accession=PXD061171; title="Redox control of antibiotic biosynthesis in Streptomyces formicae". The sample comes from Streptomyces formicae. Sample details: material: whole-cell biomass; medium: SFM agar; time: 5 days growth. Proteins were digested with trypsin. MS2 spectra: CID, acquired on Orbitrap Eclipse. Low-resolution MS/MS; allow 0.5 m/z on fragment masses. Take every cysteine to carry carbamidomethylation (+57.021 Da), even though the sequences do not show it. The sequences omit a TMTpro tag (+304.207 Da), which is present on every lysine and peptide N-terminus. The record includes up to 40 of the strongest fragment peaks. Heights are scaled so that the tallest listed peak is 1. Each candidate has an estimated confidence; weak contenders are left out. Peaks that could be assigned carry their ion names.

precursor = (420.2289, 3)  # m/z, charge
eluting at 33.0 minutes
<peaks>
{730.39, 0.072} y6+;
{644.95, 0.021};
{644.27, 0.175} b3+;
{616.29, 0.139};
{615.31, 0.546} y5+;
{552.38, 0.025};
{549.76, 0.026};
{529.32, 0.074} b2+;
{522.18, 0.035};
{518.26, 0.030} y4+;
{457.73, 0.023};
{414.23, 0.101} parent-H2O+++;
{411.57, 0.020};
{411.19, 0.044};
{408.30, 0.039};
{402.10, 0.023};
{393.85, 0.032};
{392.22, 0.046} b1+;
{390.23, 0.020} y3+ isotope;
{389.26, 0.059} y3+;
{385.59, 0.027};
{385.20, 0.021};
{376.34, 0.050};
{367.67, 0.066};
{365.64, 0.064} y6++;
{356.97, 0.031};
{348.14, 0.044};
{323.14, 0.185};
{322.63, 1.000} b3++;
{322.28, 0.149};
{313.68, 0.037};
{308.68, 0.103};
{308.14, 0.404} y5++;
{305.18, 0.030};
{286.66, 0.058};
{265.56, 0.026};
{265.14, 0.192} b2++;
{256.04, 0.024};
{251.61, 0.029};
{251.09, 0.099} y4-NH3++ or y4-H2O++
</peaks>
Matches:
#1 SHDPETLR, 0.99
Formula: C47[13C]7H88N14[15N]2O18
Theoretical neutral mass: 1257.6638 Da
Precursor error: +0.8 ppm
Bonds covered: 5 of 7
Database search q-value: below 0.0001
Organism: Streptomyces formicae
Observed mass: 1257.665 Da